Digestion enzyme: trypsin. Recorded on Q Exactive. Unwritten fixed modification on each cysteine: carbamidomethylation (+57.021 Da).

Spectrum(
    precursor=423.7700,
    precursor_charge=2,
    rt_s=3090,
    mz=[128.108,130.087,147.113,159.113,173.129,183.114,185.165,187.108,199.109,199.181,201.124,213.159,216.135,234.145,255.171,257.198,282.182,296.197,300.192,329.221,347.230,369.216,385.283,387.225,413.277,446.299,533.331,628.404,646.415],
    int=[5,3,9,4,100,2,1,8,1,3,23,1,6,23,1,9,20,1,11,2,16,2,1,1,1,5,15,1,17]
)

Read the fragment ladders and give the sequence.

The 2+ precursor at m/z 423.7700 corresponds to a neutral mass of 845.525 Da.

The y series is read from the C-terminus and starts from water plus a proton (19.018):
y1 147.113: +128.095 = K
y2 234.145: +87.032 = S
y3 347.230: +113.085 = L/I
y4 446.299: +99.069 = V
y5 533.331: +87.032 = S
y6 646.415: +113.084 = L/I
What remains between the final y ion and the whole peptide (MH+)? 200.12 = a gap consistent with L/I + S, or T + V

From these steps alone: {200.12}LSVLSK. Leu and Ile weigh the same, so both are written L.

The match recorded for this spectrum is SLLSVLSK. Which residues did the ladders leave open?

SL weighs 200.116, for the gap of 200.12.
Calculated mass 845.522 Da; observed 845.525 Da.

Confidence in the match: 99%
Ions assigned: 130.09 y1-NH3, 147.11 y1, 159.11 int(SV-CO), 173.13 a2, 183.11 b2-H2O, 185.17 int(VL-CO), 187.11 int(SV), 201.12 b2, 213.16 int(VL), 216.14 y2-H2O, 234.15 y2, 282.18 int(LSV-H2O), 296.20 b3-H2O, 300.19 int(LSV), 329.22 y3-H2O, 347.23 y3, 387.23 int(SVLS), 413.28 int(LLSV), 446.30 y4, 533.33 y5, 628.40 y6-H2O, 646.42 y6